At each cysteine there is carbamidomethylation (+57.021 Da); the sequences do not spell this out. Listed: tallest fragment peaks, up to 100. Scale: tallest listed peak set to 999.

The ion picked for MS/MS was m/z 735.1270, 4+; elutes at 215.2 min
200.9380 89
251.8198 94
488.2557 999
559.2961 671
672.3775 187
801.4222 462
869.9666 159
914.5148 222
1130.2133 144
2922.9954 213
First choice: VGAGAPVYMAAVM[+15.9949]EYLAAEILELAGNAAR [30%]; else VGAGAPVYM[+15.9949]AAVMEYLAAEILELAGNAAR [30%]
The peaks do not settle the modification site.
Measured neutral mass: 2936.479 Da
Fragment matches under the best match: 488.26 -> y5, 559.30 -> y6, 672.38 -> y7, 801.42 -> y8, 914.51 -> y9

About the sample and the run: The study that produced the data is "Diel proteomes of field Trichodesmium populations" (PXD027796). Conditions of this sample: organism: Trichodesmium; material: colonies of mixed morphology; setting: open ocean surface, subtropical Atlantic; extract: SDS protein extract, tryptic digest. The digestion used trypsin. Tandem mass spectra were obtained on Q Exactive HF.